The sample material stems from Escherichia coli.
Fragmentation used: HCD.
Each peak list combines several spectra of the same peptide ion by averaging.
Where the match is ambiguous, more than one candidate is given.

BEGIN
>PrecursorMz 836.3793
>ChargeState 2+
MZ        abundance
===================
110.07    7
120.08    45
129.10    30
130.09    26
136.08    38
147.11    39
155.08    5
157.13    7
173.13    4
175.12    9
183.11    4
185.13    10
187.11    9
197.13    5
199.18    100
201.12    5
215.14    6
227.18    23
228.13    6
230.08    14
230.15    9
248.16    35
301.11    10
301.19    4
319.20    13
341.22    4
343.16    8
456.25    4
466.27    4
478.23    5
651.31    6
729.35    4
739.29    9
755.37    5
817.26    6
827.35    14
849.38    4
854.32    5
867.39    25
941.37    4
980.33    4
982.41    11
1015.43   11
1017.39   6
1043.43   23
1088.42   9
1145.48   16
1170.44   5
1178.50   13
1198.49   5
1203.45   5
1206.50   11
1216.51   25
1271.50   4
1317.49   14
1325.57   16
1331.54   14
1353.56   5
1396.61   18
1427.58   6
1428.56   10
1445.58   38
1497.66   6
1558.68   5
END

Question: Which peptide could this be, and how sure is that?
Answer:
* LINDAYDSEYFATK + a sodium ion in place of a proton (+21.982 Da) (site open) (prob. 99%)

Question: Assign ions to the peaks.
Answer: 120.08 is F immonium, 129.10 is y1-18, 130.09 is y1-17, 136.08 is Y immonium, 147.11 is y1, 199.18 is a2, 227.18 is b2, 228.13 is internal-IN, 230.08 is internal-ND, 230.15 is y2-18, 248.16 is y2, 301.11 is internal-NDA, 301.19 is y3-18, 319.20 is y3, 341.22 is b3, 343.16 is internal-IND, 456.25 is b4, 466.27 is y4, 849.38 is y7-18, 867.39 is y7, 982.41 is y8, 1015.43 is a9, 1043.43 is b9, 1145.48 is y9, 1178.50 is a10, 1206.50 is b10, 1216.51 is y10, 1325.57 is a11, 1331.54 is y11, 1353.56 is b11, 1427.58 is y12-18, 1428.56 is y12-17, 1445.58 is y12, 1558.68 is y13

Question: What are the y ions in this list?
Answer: y1, y2, y3, y4, y7, y8, y9, y10, y11, y12 and y13.

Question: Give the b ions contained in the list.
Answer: b2, b3, b4, b9, b10 and b11.